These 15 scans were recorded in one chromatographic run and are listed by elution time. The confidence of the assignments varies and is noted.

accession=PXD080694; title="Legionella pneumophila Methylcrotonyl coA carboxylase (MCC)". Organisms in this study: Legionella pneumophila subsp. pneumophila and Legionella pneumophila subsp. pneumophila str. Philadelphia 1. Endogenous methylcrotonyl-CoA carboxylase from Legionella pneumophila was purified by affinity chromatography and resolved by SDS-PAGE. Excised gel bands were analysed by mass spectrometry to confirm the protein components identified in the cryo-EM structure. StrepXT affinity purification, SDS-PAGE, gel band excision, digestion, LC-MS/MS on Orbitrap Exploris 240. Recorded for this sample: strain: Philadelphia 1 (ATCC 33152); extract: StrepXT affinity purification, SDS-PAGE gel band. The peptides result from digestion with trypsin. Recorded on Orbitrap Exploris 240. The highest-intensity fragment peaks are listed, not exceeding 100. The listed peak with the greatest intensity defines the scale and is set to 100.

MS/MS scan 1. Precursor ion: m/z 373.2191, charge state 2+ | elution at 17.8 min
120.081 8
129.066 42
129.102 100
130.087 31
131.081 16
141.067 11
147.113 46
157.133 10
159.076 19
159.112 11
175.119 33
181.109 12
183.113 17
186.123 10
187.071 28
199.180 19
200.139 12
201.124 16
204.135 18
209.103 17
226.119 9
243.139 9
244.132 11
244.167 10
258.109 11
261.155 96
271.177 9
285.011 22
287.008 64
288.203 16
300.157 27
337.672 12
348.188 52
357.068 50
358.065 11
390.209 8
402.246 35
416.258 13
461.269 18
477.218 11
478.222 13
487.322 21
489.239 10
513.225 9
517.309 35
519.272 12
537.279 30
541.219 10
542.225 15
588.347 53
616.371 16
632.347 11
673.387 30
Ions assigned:
147.113: y(1)+ +K
261.155: y(2)+ +N
487.322: y(4)+ +LI
244.167: y(4)++
616.371: y(5)+ +E
673.387: y(6)+ +G
129.066: b(2)+ +AG
258.109: b(3)+ +E
129.102: y(1)-H2O+
130.087: y(1)-NH3+
244.132: y(2)-NH3+
300.157: int(GEL)
ID: AGELINK at M+1 (0.98)
Source protein: Cytochrome c (lpg2898, Q5ZRI3); Protein positions: 297-303; Organism: Legionella pneumophila; Order taken from the database: none

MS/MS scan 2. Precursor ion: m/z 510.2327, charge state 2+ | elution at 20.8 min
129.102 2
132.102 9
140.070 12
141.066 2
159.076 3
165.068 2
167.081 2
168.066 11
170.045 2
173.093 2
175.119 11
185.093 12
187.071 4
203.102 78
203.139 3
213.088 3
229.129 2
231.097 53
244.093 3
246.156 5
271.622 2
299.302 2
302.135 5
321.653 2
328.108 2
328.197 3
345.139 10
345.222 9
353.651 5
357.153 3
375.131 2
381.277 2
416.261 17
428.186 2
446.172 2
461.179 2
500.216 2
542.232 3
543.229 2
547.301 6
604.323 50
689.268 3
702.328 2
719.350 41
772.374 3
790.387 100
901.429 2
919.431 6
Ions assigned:
132.102: y(1)+ +L
203.139: y(2)+ +A
357.153: b(3)+ +NNQ
428.186: b(4)+ +A
542.232: b(5)+ +N
689.268: b(6)+ +M(ox)
ID: NNQANM(ox)QAL (0.90)
Error: +0.6 ppm; Source protein: Propionyl CoA carboxylase beta subunit (lpg1827, Q5ZUH1); Protein positions: 17-25; Organism: Legionella pneumophila; Order taken from the database: N1-Q3

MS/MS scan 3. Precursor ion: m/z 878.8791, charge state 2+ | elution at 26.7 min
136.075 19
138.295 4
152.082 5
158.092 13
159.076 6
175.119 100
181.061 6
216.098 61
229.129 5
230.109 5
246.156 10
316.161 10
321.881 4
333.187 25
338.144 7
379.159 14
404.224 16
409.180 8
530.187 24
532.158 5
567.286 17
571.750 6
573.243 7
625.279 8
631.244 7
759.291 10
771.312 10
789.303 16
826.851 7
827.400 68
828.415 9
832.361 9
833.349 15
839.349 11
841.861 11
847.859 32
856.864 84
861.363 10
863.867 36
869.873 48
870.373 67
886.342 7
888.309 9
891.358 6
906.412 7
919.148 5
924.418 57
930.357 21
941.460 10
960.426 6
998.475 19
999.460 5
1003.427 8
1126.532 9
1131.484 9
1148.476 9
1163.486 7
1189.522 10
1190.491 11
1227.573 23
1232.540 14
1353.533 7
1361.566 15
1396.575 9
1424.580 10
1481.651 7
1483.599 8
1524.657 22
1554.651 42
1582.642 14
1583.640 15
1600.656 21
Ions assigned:
175.119: y(1)+ +R
246.156: y(2)+ +A
333.187: y(3)+ +S
404.224: y(4)+ +A
567.286: y(5)+ +Y
827.400: y(7)+ +PY
941.460: y(8)+ +N
998.475: y(9)+ +G
1126.532: y(10)+ +Q
1227.573: y(11)+ +T
216.098: b(2)+ +SQ
379.159: b(3)+ +Y
530.187: b(4)+ +E(na)
631.244: b(5)+ +T
759.291: b(6)+ +Q
930.357: b(8)+ +GN
1190.491: b(10)+ +PY
1353.533: b(11)+ +Y
1424.580: b(12)+ +A
1582.642: b(14)+ +SA
158.092: y(1)-NH3+
229.129: y(2)-NH3+
316.161: y(3)-NH3+
924.418: y(8)-NH3+
1361.566: y(12)-NH3+
1524.657: y(13)-NH3+
826.851: y(14)-NH3++
1396.575: a(12)+
1554.651: a(14)+
869.873: precursor-H2O++
870.373: precursor-NH3++
159.076: int(AS)
136.075: imm Y
1583.640: b(14)+ isotope
ID: SQYETQGNPYYASAR and a sodium ion in place of a proton (+21.982 Da), position not fixed by the fragments (0.90)
Source protein: Propionyl CoA carboxylase beta subunit (lpg1827, Q5ZUH1); Protein positions: 483-497; Organism: Legionella pneumophila

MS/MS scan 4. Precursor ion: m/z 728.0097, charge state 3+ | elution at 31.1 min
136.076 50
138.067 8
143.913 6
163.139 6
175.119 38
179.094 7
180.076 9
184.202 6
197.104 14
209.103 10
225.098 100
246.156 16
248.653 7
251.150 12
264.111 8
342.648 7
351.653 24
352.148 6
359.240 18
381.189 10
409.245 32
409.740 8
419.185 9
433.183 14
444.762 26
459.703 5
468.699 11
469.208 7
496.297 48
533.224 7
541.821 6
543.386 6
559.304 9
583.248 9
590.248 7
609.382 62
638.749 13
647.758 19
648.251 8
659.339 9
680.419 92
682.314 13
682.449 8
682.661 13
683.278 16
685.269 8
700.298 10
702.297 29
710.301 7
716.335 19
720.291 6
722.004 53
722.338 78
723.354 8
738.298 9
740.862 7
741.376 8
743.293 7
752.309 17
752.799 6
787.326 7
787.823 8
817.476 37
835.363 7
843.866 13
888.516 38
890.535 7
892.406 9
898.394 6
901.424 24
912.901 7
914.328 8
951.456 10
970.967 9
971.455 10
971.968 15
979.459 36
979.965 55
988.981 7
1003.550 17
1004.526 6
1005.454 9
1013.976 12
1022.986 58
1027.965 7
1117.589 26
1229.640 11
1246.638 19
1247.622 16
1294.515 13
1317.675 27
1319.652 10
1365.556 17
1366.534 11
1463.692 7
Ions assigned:
175.119: y(1)+ +R
246.156: y(2)+ +A
359.240: y(3)+ +L
496.297: y(4)+ +H
248.653: y(4)++
609.382: y(5)+ +L
680.419: y(6)+ +A
817.476: y(7)+ +H
409.245: y(7)++
888.516: y(8)+ +A
444.762: y(8)++
1003.550: y(9)+ +D
1117.589: y(10)+ +N
559.304: y(10)++
1246.638: y(11)+ +E
1317.675: y(12)+ +A
659.339: y(12)++
740.862: y(13)++ +Y
901.424: y(16)++ +SD(-h2o)H
979.459: y(18)++ +GV
1022.986: y(19)++ +S
225.098: b(2)+ +HS
381.189: b(4)+ +GV
702.297: b(7)+ +SD(-h2o)H
351.653: b(7)++
433.183: b(8)++ +Y
468.699: b(9)++ +A
533.224: b(10)++ +E
590.248: b(11)++ +N
1294.515: b(12)+ +D
647.758: b(12)++
1365.556: b(13)+ +A
683.278: b(13)++
787.326: b(15)++ +HA
843.866: b(16)++ +L
1463.692: y(13)-NH3+
892.406: y(16)-H2O++
970.967: y(18)-NH3++
1013.976: y(19)-H2O++
264.111: b(3)-H2O+
342.648: b(7)-H2O++
459.703: b(9)-H2O++
638.749: b(12)-H2O++
743.293: b(14)-NH3++
835.363: b(16)-NH3++
197.104: a(2)+
722.004: precursor-H2O+++
722.338: precursor-NH3+++
209.103: int(AH)
251.150: int(LH)
136.076: imm Y
787.823: b(15)++ isotope
979.965: y(18)++ isotope
ID: HSGVSD(-h2o)HYAENDAHALHLAR (0.45); alternatively HSGVS(-h2o)DHYAENDAHALHLAR (0.35); alternatively other (0.20)
Localization is not certain.

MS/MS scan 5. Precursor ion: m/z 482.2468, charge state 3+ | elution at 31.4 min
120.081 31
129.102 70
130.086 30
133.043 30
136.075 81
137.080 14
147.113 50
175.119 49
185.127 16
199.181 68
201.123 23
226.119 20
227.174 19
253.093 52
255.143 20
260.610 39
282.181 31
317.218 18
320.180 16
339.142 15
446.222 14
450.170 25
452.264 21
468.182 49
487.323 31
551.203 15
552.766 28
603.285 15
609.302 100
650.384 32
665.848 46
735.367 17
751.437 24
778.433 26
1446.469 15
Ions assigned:
147.113: y(1)+ +K
317.218: y(3)+ +GI
487.323: y(5)+ +GI
650.384: y(6)+ +Y
751.437: y(7)+ +T
253.093: b(2)+ +DH
468.182: b(4)+ +SQ
129.102: y(1)-H2O+
130.086: y(1)-NH3+
450.170: b(4)-H2O+
136.075: imm Y
137.080: imm Y isotope
ID: DHSQPQTYGIGIK at M+1 (0.99)
Source protein: Electron transfer flavoprotein-ubiquinone oxidoreductase (lpg1276, Q5ZW12); Protein positions: 200-212; Organism: Legionella pneumophila; Order taken from the database: D1-H2, S3-Q4, P5-Q6, G9-I10, G11-I12

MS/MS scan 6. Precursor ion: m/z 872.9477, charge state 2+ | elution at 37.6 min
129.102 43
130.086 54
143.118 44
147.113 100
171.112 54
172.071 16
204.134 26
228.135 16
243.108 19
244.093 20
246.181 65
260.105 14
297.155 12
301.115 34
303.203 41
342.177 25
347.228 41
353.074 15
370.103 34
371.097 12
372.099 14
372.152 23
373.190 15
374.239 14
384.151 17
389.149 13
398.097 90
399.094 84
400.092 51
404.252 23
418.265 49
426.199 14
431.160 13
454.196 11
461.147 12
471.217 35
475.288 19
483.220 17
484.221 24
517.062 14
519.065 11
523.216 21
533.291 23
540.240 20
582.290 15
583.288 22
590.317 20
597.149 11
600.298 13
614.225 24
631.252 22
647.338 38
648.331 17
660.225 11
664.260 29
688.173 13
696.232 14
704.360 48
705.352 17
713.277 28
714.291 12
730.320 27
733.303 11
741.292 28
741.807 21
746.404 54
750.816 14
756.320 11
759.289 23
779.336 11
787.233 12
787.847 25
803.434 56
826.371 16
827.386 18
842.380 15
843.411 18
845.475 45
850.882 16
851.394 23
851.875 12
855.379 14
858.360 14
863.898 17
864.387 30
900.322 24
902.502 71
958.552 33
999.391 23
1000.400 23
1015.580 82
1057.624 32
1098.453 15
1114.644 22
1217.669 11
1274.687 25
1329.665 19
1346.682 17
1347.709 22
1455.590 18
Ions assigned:
147.113: y(1)+ +K
246.181: y(2)+ +V
347.228: y(3)+ +T
418.265: y(4)+ +A
590.317: y(5)+ +D(cam)
704.360: y(6)+ +N
803.434: y(7)+ +V
902.502: y(8)+ +V
1015.580: y(9)+ +I
1114.644: y(10)+ +V
1274.687: y(11)+ +C(cam)
171.112: b(2)+ +VA
228.135: b(3)+ +G
342.177: b(4)+ +N
471.217: b(5)+ +E
631.252: b(6)+ +C(cam)
730.320: b(7)+ +V
843.411: b(8)+ +I
129.102: y(1)-H2O+
130.086: y(1)-NH3+
454.196: b(5)-NH3+
614.225: b(6)-NH3+
826.371: b(8)-NH3+
143.118: a(2)+
243.108: int(AGN)
301.115: int(GNE)
372.152: int(AGNE)
373.190: int(C(cam)VI)
389.149: int(EC(cam)V)
461.147: int(GNEC(cam))
ID: VAGNEC(cam)VIVVND(cam)ATVK (0.65); alternatively other (0.35)

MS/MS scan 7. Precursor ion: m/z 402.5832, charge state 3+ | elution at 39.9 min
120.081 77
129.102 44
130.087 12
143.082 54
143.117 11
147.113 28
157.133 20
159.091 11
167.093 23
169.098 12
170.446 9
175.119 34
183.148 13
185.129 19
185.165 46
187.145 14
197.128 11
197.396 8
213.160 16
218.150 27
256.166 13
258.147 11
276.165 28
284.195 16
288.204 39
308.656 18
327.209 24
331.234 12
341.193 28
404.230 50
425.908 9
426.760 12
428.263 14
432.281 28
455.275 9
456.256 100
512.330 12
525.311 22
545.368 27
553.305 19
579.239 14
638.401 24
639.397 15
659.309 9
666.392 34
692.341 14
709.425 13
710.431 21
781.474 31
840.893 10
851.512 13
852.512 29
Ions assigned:
147.113: y(1)+ +K
341.193: y(2)+ +H(cam)
525.311: y(4)+ +AL
638.401: y(5)+ +I
709.425: y(6)+ +A
851.512: y(8)+ +AA
143.082: b(2)+ +AA
129.102: y(1)-H2O+
130.087: y(1)-NH3+
ID: AAVIAAAIALH(cam)K (0.90)
Error: -1.2 ppm; Source protein: Biotin carboxylase (lpg2664, Q5ZS55); Protein positions: 459-470; Organism: Legionella pneumophila; Order taken from the database: V3-I4, A9-L10

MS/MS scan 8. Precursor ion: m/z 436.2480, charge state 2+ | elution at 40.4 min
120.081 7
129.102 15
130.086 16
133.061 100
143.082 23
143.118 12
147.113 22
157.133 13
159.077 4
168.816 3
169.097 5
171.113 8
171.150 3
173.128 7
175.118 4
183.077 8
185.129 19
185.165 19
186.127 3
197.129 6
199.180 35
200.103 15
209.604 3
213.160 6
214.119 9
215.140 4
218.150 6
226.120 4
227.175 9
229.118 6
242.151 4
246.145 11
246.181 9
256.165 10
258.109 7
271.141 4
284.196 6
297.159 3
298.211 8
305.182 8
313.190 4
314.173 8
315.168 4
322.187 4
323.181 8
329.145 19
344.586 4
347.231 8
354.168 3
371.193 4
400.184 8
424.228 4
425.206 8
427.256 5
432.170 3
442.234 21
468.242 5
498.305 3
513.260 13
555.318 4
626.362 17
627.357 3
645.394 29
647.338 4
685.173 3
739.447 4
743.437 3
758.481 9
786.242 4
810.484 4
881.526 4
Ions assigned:
133.061: y(1)+ +N
246.145: y(2)+ +I
200.103: b(2)+ +AQ
329.145: b(3)+ +E
442.234: b(4)+ +I
513.260: b(5)+ +A
626.362: b(6)+ +L
739.447: b(7)+ +I
229.118: y(2)-NH3+
183.077: b(2)-NH3+
424.228: b(4)-H2O+
425.206: b(4)-NH3+
298.211: int(IAL)
314.173: int(EIA)
371.193: int(QEI)
427.256: int(EIAL)
ID: AQEIALIN (0.98)
Error: +0.4 ppm; Source protein: Propionyl CoA carboxylase beta subunit (lpg1827, Q5ZUH1); Protein positions: 128-135; Organism: Legionella pneumophila; Order taken from the database: A1-Q2

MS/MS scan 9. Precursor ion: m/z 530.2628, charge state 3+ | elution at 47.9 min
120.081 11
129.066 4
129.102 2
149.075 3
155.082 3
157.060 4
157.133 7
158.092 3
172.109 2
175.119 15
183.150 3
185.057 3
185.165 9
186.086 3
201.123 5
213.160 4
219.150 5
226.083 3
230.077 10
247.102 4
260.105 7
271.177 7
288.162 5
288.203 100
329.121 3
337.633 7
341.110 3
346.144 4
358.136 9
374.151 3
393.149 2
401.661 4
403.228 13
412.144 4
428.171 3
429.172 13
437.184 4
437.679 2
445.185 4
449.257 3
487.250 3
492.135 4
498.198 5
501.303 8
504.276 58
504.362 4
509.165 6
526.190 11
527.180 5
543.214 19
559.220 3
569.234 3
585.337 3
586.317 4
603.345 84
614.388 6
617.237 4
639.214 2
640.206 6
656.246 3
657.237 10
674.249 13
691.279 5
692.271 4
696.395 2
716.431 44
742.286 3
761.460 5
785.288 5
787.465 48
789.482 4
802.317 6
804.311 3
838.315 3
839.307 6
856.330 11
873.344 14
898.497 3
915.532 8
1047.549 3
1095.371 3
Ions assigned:
175.119: y(1)+ +R
288.203: y(2)+ +L
403.228: y(3)+ +D
504.276: y(4)+ +T
603.345: y(5)+ +V
716.431: y(6)+ +L
787.465: y(7)+ +A
915.532: y(8)+ +Q
230.077: b(2)+ +NN(deam)
358.136: b(3)+ +Q
429.172: b(4)+ +A
543.214: b(5)+ +N
674.249: b(6)+ +M
802.317: b(7)+ +Q
873.344: b(8)+ +A
158.092: y(1)-NH3+
271.177: y(2)-NH3+
487.250: y(4)-NH3+
585.337: y(5)-H2O+
586.317: y(5)-NH3+
898.497: y(8)-NH3+
449.257: y(8)-H2O++
341.110: b(3)-NH3+
412.144: b(4)-NH3+
526.190: b(5)-NH3+
656.246: b(6)-H2O+
657.237: b(6)-NH3+
785.288: b(7)-NH3+
856.330: b(8)-NH3+
185.165: int(LV-CO)
186.086: int(AN)
201.123: int(VT)
213.160: int(LV)
260.105: int(MQ)
374.151: int(NMQ)
445.185: int(QANM)
ID: NN(deam)QANMQALVTDLR (0.65); alternatively N(deam)NQANMQALVTDLR (0.35)
Localization is not certain.
Source protein: Propionyl CoA carboxylase beta subunit (lpg1827, Q5ZUH1); Protein positions: 17-30; Organism: Legionella pneumophila

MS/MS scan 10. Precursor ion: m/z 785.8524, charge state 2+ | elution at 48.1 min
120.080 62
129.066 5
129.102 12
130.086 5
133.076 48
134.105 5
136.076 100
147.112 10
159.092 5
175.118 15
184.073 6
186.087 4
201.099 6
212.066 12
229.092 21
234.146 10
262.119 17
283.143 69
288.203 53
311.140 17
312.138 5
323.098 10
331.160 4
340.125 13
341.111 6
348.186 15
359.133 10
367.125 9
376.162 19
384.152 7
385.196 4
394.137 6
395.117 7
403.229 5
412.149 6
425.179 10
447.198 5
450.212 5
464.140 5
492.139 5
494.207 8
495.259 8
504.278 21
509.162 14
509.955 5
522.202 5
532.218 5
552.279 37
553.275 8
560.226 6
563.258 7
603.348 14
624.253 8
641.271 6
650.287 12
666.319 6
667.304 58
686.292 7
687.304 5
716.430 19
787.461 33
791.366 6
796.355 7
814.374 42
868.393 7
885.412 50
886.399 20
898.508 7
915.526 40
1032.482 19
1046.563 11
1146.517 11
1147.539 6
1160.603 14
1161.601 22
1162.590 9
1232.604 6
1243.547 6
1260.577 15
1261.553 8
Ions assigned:
147.112: y(1)+ +K
234.146: y(2)+ +S
348.186: y(3)+ +N
495.259: y(4)+ +F
552.279: y(5)+ +G
667.304: y(6)+ +N(deam)
814.374: y(7)+ +F
885.412: y(8)+ +A
1032.482: y(9)+ +F
1146.517: y(10)+ +N
1260.577: y(11)+ +N
311.140: b(2)+ +YF
425.179: b(3)+ +N
686.292: b(5)+ +NF
129.102: y(1)-H2O+
130.086: y(1)-NH3+
331.160: y(3)-NH3+
650.287: y(6)-NH3+
796.355: y(7)-H2O+
868.393: y(8)-NH3+
1243.547: y(11)-NH3+
522.202: b(4)-NH3+
886.399: b(7)-H2O+
283.143: a(2)+
201.099: int(NN-CO)
229.092: int(NN)
262.119: int(FN)
376.162: int(FNN)
447.198: int(NNFA)
120.080: imm F
136.076: imm Y
ID: YFNNFAFN(deam)GFNSK (0.99)
Error: +0.9 ppm; Source protein: Major outer membrane protein (lpg2961, Q5ZRC1); Protein positions: 162-174; Organism: Legionella pneumophila; Order taken from the database: Y1-F2

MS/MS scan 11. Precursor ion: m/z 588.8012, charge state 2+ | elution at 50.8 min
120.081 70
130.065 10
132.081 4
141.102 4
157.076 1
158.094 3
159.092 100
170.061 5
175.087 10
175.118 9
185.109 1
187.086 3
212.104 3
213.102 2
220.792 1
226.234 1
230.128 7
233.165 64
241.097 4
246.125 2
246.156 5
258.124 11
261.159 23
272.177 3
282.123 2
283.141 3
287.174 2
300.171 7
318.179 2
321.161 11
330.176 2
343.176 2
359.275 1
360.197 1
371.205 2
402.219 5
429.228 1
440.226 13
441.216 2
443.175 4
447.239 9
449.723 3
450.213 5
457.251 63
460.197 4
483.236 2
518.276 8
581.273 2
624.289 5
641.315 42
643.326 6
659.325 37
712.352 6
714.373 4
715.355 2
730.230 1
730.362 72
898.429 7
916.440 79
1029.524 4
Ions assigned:
175.118: y(1)+ +R
246.156: y(2)+ +A
360.197: y(3)+ +N
457.251: y(4)+ +P
659.325: y(5)+ +W(ox)
730.362: y(6)+ +A
916.440: y(7)+ +W
1029.524: y(8)+ +L
261.159: b(2)+ +FL
447.239: b(3)+ +W
518.276: b(4)+ +A
158.094: y(1)-NH3+
343.176: y(3)-NH3+
440.226: y(4)-NH3+
450.213: y(7)-NH3++
429.228: b(3)-H2O+
233.165: a(2)+
212.104: int(PN)
230.128: int(WA-CO)
258.124: int(WA)
272.177: int(LW-CO)
283.141: int(PNA)
300.171: int(LW)
371.205: int(LWA)
460.197: int(WAW(ox))
120.081: imm F
159.092: imm W
ID: FLWAW(ox)PNAR (0.35); alternatively FIWAW(ox)PNAR (0.35); alternatively other (0.30)
I/L variants: identical fragment masses.

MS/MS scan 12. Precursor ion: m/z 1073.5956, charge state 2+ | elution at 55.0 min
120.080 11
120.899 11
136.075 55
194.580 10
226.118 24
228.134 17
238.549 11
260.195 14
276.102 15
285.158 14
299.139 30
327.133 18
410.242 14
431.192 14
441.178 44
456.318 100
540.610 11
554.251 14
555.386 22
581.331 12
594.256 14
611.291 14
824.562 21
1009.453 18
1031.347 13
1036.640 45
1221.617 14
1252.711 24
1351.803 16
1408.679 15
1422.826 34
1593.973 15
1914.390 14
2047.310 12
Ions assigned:
260.195: y(2)+ +IK
456.318: y(4)+ +PV
555.386: y(5)+ +V
824.562: y(8)+ +GLV
1036.640: y(10)+ +PN(deam)
1252.711: y(12)+ +DT
1351.803: y(13)+ +V
1422.826: y(14)+ +A
327.133: b(2)+ +YY
441.178: b(3)+ +N
554.251: b(4)+ +I
611.291: b(5)+ +G
594.256: b(5)-NH3+
299.139: a(2)+
228.134: int(NI)
285.158: int(NIG)
581.331: int(PN(deam)GLVV)
136.075: imm Y
ID: YYNIGIAVDTPN(deam)GLVVPVIK (0.98)
Error: +2.1 ppm; Source protein: Acetyltransferase component of pyruvate dehydrogenase complex (aceF, Q5ZVD7); Protein positions: 413-432; Organism: Legionella pneumophila; Order taken from the database: D9-T10, P11-N12, G13-V15, P17-V18, I19-K20

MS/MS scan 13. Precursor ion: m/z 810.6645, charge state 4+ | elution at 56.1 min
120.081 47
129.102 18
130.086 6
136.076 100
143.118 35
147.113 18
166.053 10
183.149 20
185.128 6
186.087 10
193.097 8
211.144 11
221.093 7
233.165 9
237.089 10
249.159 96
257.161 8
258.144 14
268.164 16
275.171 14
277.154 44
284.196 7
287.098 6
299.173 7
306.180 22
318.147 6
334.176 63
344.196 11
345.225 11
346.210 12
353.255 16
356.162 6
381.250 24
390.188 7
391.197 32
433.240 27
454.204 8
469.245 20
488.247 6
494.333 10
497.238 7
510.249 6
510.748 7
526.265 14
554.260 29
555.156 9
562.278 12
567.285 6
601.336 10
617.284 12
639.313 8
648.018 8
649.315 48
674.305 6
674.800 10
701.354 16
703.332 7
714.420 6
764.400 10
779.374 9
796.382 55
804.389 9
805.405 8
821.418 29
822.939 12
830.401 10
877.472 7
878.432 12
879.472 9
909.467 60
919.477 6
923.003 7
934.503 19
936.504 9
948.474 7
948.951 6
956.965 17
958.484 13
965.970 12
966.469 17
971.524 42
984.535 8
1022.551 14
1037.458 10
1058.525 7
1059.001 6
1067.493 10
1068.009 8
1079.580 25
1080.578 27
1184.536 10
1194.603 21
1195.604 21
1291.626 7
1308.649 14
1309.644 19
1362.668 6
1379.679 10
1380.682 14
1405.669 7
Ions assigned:
345.225: y(3)+ +GIR
701.354: y(7)+
830.401: y(8)+ +E
958.484: y(9)+ +K
822.939: y(15)++
879.472: y(16)++ +I
923.003: y(17)++ +S
971.524: y(18)++ +P
648.018: y(18)+++
277.154: b(2)+ +IY
1037.458: b(9)+
1184.536: b(10)+ +F
1309.644: b(23)-NH3++
249.159: a(2)+
258.144: int(SIG)
299.173: int(IGQ)
120.081: imm F
136.076: imm Y
ID: IYAEDPYQGFIPSIGQLQFLKEPSGDGIR at M+1 (0.90)
Source protein: Biotin carboxylase (lpg1829, Q5ZUG9); Protein positions: 362-390; Organism: Legionella pneumophila; Order taken from the database: I1-Y2, A3-G9, G15-L20, P23-D26, G27-R29

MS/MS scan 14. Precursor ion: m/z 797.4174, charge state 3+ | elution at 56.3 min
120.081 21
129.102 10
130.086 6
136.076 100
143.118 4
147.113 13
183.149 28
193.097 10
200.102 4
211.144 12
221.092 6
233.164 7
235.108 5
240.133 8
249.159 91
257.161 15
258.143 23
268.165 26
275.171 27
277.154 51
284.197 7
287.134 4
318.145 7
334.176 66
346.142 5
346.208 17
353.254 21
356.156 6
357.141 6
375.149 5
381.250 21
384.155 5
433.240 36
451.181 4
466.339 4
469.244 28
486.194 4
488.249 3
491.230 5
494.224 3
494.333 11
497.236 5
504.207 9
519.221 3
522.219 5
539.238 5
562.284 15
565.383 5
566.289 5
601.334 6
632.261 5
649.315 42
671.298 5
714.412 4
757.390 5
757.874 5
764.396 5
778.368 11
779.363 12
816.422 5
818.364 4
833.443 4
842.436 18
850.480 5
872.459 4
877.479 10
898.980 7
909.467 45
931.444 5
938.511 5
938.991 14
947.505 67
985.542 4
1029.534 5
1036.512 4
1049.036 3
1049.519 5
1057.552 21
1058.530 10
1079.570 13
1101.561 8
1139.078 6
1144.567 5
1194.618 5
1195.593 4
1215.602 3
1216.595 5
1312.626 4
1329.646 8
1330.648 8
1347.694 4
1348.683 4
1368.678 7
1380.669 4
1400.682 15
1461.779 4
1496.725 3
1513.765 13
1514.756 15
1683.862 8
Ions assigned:
147.113: y(1)+ +K
275.171: y(2)+ +Q
346.208: y(3)+ +A
433.240: y(4)+ +S
671.298: y(6)+ +SE(na)
818.364: y(7)+ +F
931.444: y(8)+ +L
1101.561: y(10)+ +GI
1215.602: y(11)+ +N
1329.646: y(12)+ +N
1400.682: y(13)+ +A
1513.765: y(14)+ +I
757.390: y(14)++
1683.862: y(16)+ +GI
842.436: y(16)++
898.980: y(17)++ +I
947.505: y(18)++ +P
1057.552: y(20)++ +GY
1139.078: y(21)++ +Y
277.154: b(2)+ +LY
334.176: b(3)+ +G
497.236: b(4)+ +Y
764.396: b(7)+ +PIG
877.479: b(8)+ +I
129.102: y(1)-H2O+
130.086: y(1)-NH3+
257.161: y(2)-H2O+
258.143: y(2)-NH3+
1312.626: y(12)-NH3+
1496.725: y(14)-NH3+
938.511: y(18)-H2O++
938.991: y(18)-NH3++
1049.036: y(20)-NH3++
249.159: a(2)+
469.244: a(4)+
183.149: int(PI-CO)
193.097: int(YG-CO)
200.102: int(AQ)
211.144: int(PI)
221.092: int(YG)
235.108: int(FS)
268.165: int(PIG)
284.197: int(IGI)
287.134: int(SAQ)
318.145: int(GYP)
381.250: int(PIGI)
384.155: int(YGY)
494.333: int(PIGII)
120.081: imm F
136.076: imm Y
1330.648: y(12)+ isotope
1514.756: y(14)+ isotope
ID: LYGYPIGIIANNGILFSESAQK and a sodium ion in place of a proton (+21.982 Da), position not fixed by the fragments (0.90)
Source protein: Propionyl CoA carboxylase beta subunit (lpg1827, Q5ZUH1); Protein positions: 334-355; Organism: Legionella pneumophila

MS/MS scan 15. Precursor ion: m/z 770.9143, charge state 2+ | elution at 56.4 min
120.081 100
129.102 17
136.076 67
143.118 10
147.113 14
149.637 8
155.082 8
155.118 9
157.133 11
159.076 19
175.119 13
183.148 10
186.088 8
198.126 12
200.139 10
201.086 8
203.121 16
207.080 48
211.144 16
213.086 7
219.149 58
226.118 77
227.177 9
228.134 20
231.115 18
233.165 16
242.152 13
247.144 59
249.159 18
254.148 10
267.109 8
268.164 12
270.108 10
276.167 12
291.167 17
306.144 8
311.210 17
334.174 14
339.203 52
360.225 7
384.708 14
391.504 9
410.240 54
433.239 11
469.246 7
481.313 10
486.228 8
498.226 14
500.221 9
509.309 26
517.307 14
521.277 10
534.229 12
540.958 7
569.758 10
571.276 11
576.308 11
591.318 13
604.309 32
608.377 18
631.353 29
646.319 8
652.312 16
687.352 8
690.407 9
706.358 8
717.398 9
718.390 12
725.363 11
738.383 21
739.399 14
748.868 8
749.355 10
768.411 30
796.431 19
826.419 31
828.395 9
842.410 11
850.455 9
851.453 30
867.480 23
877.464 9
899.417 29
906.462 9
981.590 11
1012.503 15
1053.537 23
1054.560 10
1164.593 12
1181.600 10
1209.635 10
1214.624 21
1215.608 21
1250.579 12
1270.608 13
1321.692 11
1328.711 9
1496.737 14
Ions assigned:
147.113: y(1)+ +K
291.167: y(3)+ +GS
521.277: y(5)+ +MV
725.363: y(7)+ +GF
826.419: y(8)+ +T
1053.537: y(10)+ +NI
1181.600: y(11)+ +Q
247.144: b(2)+ +VF
360.225: b(3)+ +L
129.102: y(1)-H2O+
219.149: a(2)+
306.144: int(TGF)
120.081: imm F
ID: VFLQNITGFMVGSK (0.85); alternatively other (0.15)
Error: +1.4 ppm; Source protein: Propionyl CoA carboxylase beta subunit (lpg1827, Q5ZUH1); Protein positions: 371-384; Organism: Legionella pneumophila; Order taken from the database: V1-F2, N5-I6, G8-F9, M10-V11, G12-S13